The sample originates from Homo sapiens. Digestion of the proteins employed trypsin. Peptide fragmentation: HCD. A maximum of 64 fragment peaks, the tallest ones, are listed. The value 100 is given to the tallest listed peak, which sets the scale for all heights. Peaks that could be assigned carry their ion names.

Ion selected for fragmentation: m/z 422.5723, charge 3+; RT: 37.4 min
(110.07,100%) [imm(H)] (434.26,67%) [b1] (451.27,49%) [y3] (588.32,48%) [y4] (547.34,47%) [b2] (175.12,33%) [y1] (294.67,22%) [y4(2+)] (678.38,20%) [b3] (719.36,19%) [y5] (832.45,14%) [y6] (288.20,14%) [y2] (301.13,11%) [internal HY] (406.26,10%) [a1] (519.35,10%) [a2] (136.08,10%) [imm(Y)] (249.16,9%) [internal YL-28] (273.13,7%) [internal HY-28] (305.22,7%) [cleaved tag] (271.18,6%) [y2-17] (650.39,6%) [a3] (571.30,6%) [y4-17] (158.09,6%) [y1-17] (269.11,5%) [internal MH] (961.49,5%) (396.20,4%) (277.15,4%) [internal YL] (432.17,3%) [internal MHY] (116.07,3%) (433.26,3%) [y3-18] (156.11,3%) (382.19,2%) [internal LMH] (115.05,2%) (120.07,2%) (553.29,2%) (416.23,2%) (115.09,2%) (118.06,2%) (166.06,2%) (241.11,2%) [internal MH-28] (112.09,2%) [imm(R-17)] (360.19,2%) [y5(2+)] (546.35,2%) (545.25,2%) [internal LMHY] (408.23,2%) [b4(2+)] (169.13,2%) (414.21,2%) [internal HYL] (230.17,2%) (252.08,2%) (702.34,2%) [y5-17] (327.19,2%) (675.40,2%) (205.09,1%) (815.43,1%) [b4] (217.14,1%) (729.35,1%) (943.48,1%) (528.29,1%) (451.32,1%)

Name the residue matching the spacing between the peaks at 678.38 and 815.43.
The difference is 137.05, which corresponds to histidine (H), residue mass 137.06.

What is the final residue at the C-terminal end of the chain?
Arginine, R.

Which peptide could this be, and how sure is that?
(tmtpro)-ELMHYLR
Certainty: secure

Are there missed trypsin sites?
Missed cleavages: none.

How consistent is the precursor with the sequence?
The calculated m/z comes out at 422.5714, for an error of +2.2 ppm.

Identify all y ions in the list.
y1, y2, y3, y4, y5 and y6.